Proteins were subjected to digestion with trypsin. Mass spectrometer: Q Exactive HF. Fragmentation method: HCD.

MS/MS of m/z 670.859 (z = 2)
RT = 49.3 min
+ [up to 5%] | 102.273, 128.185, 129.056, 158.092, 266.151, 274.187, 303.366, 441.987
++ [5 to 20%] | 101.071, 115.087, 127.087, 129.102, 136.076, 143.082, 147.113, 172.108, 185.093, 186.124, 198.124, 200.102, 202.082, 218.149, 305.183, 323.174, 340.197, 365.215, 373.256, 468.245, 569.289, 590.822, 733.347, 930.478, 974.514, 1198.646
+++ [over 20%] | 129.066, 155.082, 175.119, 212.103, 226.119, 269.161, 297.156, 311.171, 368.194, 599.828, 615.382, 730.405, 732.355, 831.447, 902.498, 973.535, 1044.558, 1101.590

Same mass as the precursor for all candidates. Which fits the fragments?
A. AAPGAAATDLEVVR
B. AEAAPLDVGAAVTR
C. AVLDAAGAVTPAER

AAPGAAATDLEVVR, choice A. Series b and y, matched ions: 15 for A, 1 for B and 1 for C.

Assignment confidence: confident
Identified fragments: int APG 226.119, int PG 155.082, y7 831.447, y11 1101.590, y8 902.498, b4 297.156, y9 973.535, y5 615.382, y1 175.119, y12++ 599.828, y10 1044.558, b5 368.194, a4 269.161, y6 730.405, int PG-CO 127.087, a2 115.087, y3 373.256, a5 340.197, y12-H2O++ 590.822, y12 1198.646, b2 143.082, y2 274.187, y1-NH3 158.092
Apparently also in the isolation window: GAAPNVVYTYTGK/2 at m/z 670.85, with b2 129.066, y1 147.113, b3 200.102, y3 305.183, y4 468.245, y6 732.355